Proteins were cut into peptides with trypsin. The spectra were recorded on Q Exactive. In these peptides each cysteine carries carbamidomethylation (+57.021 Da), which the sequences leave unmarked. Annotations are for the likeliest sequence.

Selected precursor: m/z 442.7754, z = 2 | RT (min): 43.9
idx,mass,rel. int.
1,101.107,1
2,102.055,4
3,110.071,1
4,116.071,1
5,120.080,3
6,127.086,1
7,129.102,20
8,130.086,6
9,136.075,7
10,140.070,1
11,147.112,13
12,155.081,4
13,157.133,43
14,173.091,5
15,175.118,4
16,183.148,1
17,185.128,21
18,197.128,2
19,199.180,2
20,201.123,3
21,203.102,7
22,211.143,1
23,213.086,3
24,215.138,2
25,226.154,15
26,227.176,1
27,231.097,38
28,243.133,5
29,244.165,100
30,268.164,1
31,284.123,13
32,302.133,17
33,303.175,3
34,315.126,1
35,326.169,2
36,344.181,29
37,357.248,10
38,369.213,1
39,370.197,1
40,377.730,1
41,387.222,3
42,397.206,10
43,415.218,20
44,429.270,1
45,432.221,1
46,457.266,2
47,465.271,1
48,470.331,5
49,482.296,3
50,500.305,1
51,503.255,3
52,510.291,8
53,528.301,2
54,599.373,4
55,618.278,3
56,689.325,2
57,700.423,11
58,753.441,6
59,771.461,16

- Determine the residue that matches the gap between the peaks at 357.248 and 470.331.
  Peak-to-peak difference 113.083; matches leucine or isoleucine (L/I), residue mass 113.084.

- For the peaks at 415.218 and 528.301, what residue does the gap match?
  The spacing of 113.083 matches leucine or isoleucine (L/I), whose residue mass is 113.084.

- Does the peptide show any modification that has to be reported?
  Negative.

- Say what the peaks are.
  147.112: y(1) +K, 244.165: y(2) +P, 357.248: y(3) +L, 470.331: y(4) +L, 599.373: y(5) +E, 700.423: y(6) +T, 771.461: y(7) +A, 185.128: b(2) +IA, 415.218: b(4) +TE, 528.301: b(5) +L, 129.102: y(1)-H2O, 130.086: y(1)-NH3, 226.154: y(2)-H2O, 753.441: y(7)-H2O, 268.164: b(3)-H2O, 397.206: b(4)-H2O, 510.291: b(5)-H2O, 157.133: a(2), 387.222: a(4), 500.305: a(5), 155.081: int. AT-H2O, 173.091: int. AT, 183.148: int. LP-CO, 199.180: int. LL-CO, 203.102: int. TE-CO, 211.143: int. LP, 213.086: int. TE-H2O, 215.138: int. EL-CO, 227.176: int. LL, 231.097: int. TE, 243.133: int. EL, 284.123: int. ATE-H2O, 302.133: int. ATE, 326.169: int. TEL-H2O, 344.181: int. TEL, 457.266: int. TELL, 101.107: Imm-K, 102.055: Imm-E

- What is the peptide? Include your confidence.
  - IATELLPK [99%]